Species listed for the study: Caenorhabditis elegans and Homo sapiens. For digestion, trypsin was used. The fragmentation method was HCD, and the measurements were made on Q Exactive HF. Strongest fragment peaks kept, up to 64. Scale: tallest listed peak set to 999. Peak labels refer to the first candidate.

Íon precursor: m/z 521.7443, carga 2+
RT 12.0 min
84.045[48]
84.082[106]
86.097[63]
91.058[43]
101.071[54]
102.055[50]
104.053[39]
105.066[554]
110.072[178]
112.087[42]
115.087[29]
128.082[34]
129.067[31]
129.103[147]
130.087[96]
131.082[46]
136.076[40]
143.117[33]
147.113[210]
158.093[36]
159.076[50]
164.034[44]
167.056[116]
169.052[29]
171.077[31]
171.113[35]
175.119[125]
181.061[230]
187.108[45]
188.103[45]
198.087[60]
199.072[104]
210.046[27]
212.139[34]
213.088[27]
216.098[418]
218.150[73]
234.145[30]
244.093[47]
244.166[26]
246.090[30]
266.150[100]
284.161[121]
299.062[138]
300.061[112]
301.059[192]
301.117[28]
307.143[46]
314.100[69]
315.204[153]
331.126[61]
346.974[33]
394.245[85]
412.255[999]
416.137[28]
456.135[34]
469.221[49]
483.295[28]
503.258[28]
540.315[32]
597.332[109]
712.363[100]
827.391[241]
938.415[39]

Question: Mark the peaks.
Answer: {"147.11": "y1+", "218.15": "y2+", "315.20": "y3+", "412.26": "y4+", "483.30": "y5+", "540.32": "y6+", "597.33": "y7+", "712.36": "y8+", "827.39": "y9+", "216.10": "b2+", "331.13": "b3+", "129.10": "y1-H2O+", "130.09": "y1-NH3+", "394.25": "y4-H2O+", "938.42": "y10-NH3+", "469.22": "y10-H2O++", "198.09": "b2-H2O+", "199.07": "b2-NH3+", "314.10": "b3-NH3+", "188.10": "a2+", "129.07": "GA internal", "244.09": "QD internal", "266.15": "APP internal", "301.12": "DGGA internal", "84.05": "Imm-Q-NH3", "84.08": "Imm-K-NH3", "101.07": "Imm-Q"}

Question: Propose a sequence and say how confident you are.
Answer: SQDDGGAPPAK
Assignment confidence: 99%

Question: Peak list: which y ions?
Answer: y1, y2, y3, y4, y5, y6, y7, y8 and y9.

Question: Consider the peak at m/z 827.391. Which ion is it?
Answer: The ion observed at m/z 827.391 is y9+. It represents the last 9 residues (DDGGAPPAK), charge 1+.